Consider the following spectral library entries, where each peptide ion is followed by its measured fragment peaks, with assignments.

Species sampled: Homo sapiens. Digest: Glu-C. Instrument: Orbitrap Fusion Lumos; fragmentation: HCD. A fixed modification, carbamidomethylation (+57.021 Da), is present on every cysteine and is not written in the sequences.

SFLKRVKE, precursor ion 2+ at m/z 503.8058
84.045 5 imm. E-H2O
84.081 15 imm. K-NH3
86.097 15 imm. L/I
102.055 5 imm. E
110.071 4
120.081 12 imm. F
129.102 53
130.050 4 y1-H2O
136.076 7
141.102 22
145.097 16
148.061 13 y1
169.097 27
173.092 5
178.250 4
178.260 4
207.113 100 a2
235.108 38 b2
240.134 24
276.156 9 y2
298.140 5
299.062 6
300.062 6
311.172 4
313.229 10
337.187 4
384.272 4 internal KRV
386.757 33 y6 2+
408.224 10
412.219 8
416.037 5
430.280 46 b7 2+
439.285 13
460.290 14 y7 2+
479.262 10
485.796 4
486.294 4
494.801 7 parent-H2O 2+
495.296 9 parent-NH3 2+
512.367 12 internal KRVK
531.325 15 y4
566.013 27
566.347 24
566.681 12
580.309 4
585.377 8
590.026 4
622.377 4
625.451 17
632.388 7 b5
635.902 4
659.420 47 y5
699.949 4
717.437 7
731.456 6 b6
755.474 5 y6-NH3
764.470 5
772.504 66 y6
799.988 9
845.531 5
848.514 15
859.549 5 b7
884.033 4
932.560 4
Estimated confidence: 99%